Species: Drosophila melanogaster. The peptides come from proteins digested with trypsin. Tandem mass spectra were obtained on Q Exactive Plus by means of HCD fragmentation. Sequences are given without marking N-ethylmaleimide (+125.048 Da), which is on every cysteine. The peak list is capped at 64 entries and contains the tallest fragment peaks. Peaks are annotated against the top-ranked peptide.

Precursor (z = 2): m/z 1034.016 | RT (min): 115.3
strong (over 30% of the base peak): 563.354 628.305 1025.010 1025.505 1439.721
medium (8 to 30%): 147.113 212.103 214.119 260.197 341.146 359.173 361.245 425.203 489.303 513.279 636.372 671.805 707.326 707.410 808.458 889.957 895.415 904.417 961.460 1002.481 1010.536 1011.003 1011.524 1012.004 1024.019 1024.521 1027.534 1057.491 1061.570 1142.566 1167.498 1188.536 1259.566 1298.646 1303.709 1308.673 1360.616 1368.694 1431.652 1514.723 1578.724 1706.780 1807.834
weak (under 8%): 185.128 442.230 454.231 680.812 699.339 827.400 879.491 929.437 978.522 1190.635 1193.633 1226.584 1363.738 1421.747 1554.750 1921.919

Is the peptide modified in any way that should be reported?
Negative.

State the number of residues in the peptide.
Peptide length = 19 residues.

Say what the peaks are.
y1	147.113
y2	260.197
y3	361.245
y4	489.303
y5	636.372
y6	707.410
y7	808.458
y8	879.491
y9	1010.536
y13	1368.694
y14	1439.721
y15	1554.750
b4	513.279
b5	628.305
b6	699.339
b8	827.400
b10	1057.491
b11	1188.536
b12	1259.566
b13	1360.616
b13^2	680.812
b14	1431.652
b15	1578.724
b16	1706.780
b17	1807.834
b17^2	904.417
b13-H2O^2	671.805
b14-H2O^2	707.326
b17-H2O^2	895.415
p-H2O^2	1025.010
p-NH3^2	1025.505

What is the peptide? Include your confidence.
NRLEDAGATEMATAFQTLK
Confidence in the match: 99%

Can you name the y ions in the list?
y1, y2, y3, y4, y5, y6, y7, y8, y9, y13, y14 and y15.

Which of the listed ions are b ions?
b4, b5, b6, b8, b10, b11, b12, b13, b14, b15, b16 and b17.

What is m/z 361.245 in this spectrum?
m/z 361.245 is assigned as y3, that is, the last 3 residues (TLK), charge 1+.

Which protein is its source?
Ran GTPase-activating protein (RanGAP, Q9VIW3), residues 186 to 204; number of other genes with the same peptide: 1.